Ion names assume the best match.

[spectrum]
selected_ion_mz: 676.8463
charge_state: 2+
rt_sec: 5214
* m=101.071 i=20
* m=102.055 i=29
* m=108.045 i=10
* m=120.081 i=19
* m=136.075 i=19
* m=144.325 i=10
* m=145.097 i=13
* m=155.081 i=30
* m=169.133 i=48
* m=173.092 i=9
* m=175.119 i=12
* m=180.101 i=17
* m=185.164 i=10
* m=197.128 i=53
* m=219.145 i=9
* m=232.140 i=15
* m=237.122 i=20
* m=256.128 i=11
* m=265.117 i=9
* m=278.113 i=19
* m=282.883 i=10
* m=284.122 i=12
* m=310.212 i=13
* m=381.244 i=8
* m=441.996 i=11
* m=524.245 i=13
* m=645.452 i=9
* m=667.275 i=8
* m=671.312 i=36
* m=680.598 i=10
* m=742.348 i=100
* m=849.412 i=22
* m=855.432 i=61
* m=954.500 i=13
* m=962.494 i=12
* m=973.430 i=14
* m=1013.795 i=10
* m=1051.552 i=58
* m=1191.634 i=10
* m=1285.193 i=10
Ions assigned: 102.055: imm(E), 120.081: imm(F), 136.075: imm(Y), 145.097: a2, 155.081: b2-H2O, 169.133: int PV-CO, 173.092: b2, 175.119: y1, 197.128: int PV, 232.140: y2, 284.122: b3-H2O, 310.212: int PVI, 524.245: y4, 671.312: y5, 742.348: y6, 855.432: y7, 954.500: y8, 1051.552: y9
Interpretation: ATEPVIAFYEGR
Probability correct: 0.99
Chemical formula: C62H93N15O19
Error: +0.6 ppm
Intensity explained: 67%
Residues the ladder does not order: A1-T2, Y9-E10

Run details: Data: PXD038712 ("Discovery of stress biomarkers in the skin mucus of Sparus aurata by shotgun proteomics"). Species of origin: Sparus aurata. Conditions of this sample: material: skin mucus; treatment: hypoxia. Digestion: trypsin. Spectrometer: Q Exactive.